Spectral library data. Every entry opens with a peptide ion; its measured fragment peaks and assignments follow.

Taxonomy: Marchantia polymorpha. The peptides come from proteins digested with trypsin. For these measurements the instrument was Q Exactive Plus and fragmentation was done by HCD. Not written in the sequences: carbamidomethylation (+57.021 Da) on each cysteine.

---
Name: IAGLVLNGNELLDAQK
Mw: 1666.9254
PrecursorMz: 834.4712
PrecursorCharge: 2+
Mz: [242.149, 1214.633, 1101.549, 327.238, 341.217, 355.232, 987.506, 454.301, 1313.702, 426.305, 461.234, 699.396, 185.128, 270.180, 346.207, 574.318, 313.222, 157.133, 143.117, 687.399, 171.112, 703.841, 1197.608, 147.112, 409.279, 185.164, 1084.520, 213.158, 136.075, 129.102, 383.264, 930.488, 667.398, 120.080, 275.170, 816.444, 1483.808, 234.123, 567.383, 1406.676, 801.414, 130.086, 258.143, 175.118, 890.436, 134.960, 201.122, 846.474, 310.211, 1296.673, 539.388, 225.159, 122.395, 869.434, 257.160, 197.127, 522.367, 468.310, 270.108, 284.195, 889.440, 214.152, 228.133, 607.818]
abundance: [999, 874, 667, 653, 603, 494, 430, 398, 395, 284, 282, 249, 240, 228, 196, 188, 162, 147, 130, 126, 126, 120, 118, 113, 99, 98, 97, 94, 93, 92, 92, 87, 83, 80, 76, 70, 68, 66, 63, 62, 61, 59, 58, 53, 52, 49, 48, 47, 46, 46, 44, 42, 40, 40, 39, 39, 38, 38, 38, 38, 36, 36, 35, 35]
ann: ["b3", "y11", "y10", "a4", "int(AGLV)", "b4", "y9", "b5", "y12", "a5", "y4", null, "b2", "int(GLV)", "y3", "y5", null, "a2", "int(GL-28)", "y6", "int(GL)", null, "y11-17", "y1", null, "int(LV-28)", "y10-17", "int(LV)", null, "y1-18", "int(GLVL)", "y8", null, null, "y2", "y7", "y14", null, "b6", null, null, "y1-17", "y2-17", null, null, null, null, null, null, "y12-17", "a6", null, null, null, "y2-18", null, null, null, null, null, null, "a3", "int(LN)", "y11^2"]
Chance of being right: 0.99